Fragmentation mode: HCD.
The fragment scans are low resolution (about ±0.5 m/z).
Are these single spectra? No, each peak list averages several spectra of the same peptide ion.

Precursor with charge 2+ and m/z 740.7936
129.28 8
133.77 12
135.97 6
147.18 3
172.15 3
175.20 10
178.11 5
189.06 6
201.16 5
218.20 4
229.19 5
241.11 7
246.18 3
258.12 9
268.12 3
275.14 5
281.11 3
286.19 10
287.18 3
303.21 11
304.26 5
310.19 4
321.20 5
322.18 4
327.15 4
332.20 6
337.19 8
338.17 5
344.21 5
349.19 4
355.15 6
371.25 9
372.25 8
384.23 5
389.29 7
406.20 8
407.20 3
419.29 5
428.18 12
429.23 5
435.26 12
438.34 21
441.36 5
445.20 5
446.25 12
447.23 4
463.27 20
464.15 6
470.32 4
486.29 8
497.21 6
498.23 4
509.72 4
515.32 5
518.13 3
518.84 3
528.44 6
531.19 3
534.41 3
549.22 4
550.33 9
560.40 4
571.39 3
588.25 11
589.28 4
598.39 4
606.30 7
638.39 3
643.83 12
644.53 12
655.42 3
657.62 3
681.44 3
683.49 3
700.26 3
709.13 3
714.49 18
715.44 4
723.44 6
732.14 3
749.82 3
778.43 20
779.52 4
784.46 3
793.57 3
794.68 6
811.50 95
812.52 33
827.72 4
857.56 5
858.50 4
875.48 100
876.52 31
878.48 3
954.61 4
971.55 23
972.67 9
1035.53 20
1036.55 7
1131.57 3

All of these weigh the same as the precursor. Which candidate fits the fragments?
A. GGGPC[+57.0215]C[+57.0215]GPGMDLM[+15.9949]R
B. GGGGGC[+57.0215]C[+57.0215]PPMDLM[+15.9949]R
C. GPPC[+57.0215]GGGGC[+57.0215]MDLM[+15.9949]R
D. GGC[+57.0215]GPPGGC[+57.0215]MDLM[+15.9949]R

B, namely GGGGGC[+57.0215]C[+57.0215]PPMDLM[+15.9949]R.

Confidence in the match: confident, 99%
Fragment matches:
| m/z | ion |
|---|---|
| 172.15 | b3 |
| 175.20 | y1 |
| 201.16 | a4 |
| 229.19 | b4 |
| 258.12 | a5 |
| 268.12 | b5-18 |
| 286.19 | b5 |
| 322.18 | y2 |
| 428.18 | b6-18 |
| 435.26 | y3 |
| 438.34 | y7(2+) |
| 446.25 | b6 |
| 447.23 | b6+i |
| 550.33 | y4 |
| 588.25 | b7-18 |
| 589.28 | b7-18+i |
| 606.30 | b7 |
| 681.44 | y5 |
| 778.43 | y6 |
| 779.52 | y6+i |
| 857.56 | y7-18 |
| 875.48 | y7 |
| 876.52 | y7+i |
| 1035.53 | y8 |
| 1036.55 | y8+i |